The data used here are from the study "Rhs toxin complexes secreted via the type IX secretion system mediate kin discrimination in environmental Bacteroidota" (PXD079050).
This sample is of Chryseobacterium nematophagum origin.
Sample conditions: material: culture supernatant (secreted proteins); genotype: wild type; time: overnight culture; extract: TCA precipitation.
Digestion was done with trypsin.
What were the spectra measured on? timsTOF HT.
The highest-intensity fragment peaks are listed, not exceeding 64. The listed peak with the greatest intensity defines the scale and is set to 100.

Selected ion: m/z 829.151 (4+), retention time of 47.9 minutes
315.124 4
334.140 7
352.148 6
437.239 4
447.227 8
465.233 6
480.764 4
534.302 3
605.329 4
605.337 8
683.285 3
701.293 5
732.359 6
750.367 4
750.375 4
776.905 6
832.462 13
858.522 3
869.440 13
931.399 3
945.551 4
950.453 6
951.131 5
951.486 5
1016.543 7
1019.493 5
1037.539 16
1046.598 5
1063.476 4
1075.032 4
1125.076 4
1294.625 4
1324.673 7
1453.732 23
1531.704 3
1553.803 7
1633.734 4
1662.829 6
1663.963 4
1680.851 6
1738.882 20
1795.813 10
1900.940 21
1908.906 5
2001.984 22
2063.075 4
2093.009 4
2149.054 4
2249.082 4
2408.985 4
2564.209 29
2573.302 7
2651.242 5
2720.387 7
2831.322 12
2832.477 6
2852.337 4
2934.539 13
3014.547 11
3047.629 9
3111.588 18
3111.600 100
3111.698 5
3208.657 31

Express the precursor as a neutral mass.
3312.575 Da, found by subtracting 1.00728 from the m/z and multiplying the difference by 4.

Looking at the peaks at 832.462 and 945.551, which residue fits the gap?
The difference is 113.089, which corresponds to leucine or isoleucine (L/I), residue mass 113.084.

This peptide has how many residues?
Peptide length = 30 residues.

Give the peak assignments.
534.302 is y5; 605.337 is y6 +A; 832.462 is y8 +NI; 945.551 is y9 +I; 1046.598 is y10 +T; 1324.673 is y12 +DY; 1453.732 is y13 +E; 776.905 is y14(2+) +V; 1680.851 is y15 +Q; 869.440 is y16(2+) +G; 1900.940 is y17 +Y; 2001.984 is y18 +T; 2149.054 is y19 +F; 1075.032 is y19(2+); 2564.209 is y23; 2651.242 is y24 +S; 950.453 is y26(3+) +PT; 352.148 is b3 +YST; 465.233 is b4 +L; 750.367 is b7 +PTS; 1633.734 is b15; 1662.829 is y15-H2O; 2831.322 is y26-H2O; 334.140 is b3-H2O; 447.227 is b4-H2O; 732.359 is b7-H2O; 437.239 is a4

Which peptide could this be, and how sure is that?
YSTLPTSPC[Carbamidomethyl]GTFTYGQVEDYTINIASSGKR (prob. 0.99)

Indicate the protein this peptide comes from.
T9SS C-terminal target domain-containing protein (D1632_11050, A0A3M7LD22), residues 867 to 896 (shared; other genes: 1).

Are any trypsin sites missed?
1 found, after K29.